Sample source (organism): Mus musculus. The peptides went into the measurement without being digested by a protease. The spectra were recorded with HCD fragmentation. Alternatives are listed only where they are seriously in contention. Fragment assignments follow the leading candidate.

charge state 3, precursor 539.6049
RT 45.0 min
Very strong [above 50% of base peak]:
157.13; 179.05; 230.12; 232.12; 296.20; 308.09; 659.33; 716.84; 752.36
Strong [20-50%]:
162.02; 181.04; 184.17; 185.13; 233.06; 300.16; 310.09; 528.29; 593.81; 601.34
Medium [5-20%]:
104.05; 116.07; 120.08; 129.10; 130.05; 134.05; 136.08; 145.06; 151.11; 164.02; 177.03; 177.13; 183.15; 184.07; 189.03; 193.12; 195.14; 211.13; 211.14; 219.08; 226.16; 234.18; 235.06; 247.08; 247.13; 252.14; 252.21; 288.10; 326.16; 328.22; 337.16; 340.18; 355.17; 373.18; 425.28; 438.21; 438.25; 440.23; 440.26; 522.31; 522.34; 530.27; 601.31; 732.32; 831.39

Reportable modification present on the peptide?
Nope.

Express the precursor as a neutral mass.
Neutral mass = 3 × (m/z − 1.00728) = 1615.793 Da.

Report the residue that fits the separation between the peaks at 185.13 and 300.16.
The spacing comes out at 115.03. That corresponds to aspartate (D), residue mass 115.03.

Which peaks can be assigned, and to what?
530.27: y5, 601.31: y6, 528.29: y10++, 593.81: y11++, 659.33: y12++, 716.84: y13++, 752.36: y14++, 185.13: b2, 300.16: b3, 157.13: a2, 104.05: M immonium

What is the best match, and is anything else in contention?
LADMMGQLRAPSNGR
Confidence in the match: secure, 99%

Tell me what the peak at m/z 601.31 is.
m/z 601.31 is due to y6, that is, the last 6 residues (APSNGR), charge 1+.

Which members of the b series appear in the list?
b2 and b3.

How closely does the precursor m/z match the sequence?
Calculated m/z: 539.6047; error: +0.4 ppm.